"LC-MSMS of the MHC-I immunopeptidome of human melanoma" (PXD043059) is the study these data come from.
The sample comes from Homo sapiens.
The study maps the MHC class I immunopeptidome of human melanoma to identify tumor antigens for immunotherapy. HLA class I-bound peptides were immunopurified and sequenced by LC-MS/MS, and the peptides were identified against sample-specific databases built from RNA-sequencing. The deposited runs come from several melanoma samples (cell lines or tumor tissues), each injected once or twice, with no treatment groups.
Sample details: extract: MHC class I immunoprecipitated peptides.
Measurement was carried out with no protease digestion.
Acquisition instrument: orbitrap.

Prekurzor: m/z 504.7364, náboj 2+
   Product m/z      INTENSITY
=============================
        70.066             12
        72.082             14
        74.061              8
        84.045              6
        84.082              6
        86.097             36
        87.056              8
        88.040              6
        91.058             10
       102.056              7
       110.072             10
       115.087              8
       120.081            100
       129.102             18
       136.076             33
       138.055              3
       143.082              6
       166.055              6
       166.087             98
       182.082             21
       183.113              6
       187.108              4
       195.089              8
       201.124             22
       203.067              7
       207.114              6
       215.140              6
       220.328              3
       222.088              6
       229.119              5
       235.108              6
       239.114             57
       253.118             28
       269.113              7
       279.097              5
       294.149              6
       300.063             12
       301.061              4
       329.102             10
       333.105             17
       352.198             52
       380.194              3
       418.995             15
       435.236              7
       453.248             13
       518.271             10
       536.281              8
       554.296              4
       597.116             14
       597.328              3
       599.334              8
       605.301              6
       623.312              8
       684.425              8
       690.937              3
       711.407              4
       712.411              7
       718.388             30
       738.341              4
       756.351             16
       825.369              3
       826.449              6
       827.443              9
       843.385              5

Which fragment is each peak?
* 166.087 = y1
* 253.118 = y2
* 239.114 = b2
* 352.198 = b3
* 453.248 = b4
* 554.296 = b5
* 756.351 = b7
* 843.385 = b8
* 235.108 = y2-18
* 435.236 = b4-18
* 536.281 = b5-18
* 623.312 = b6-18
* 738.341 = b7-18
* 825.369 = b8-18
* 74.061 = a1
* 203.067 = internal SD
* 215.140 = internal IT
* 86.097 = immonium L/I
* 88.040 = immonium D
* 110.072 = immonium H
* 120.081 = immonium F

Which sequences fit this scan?
THITTSDSF - very strong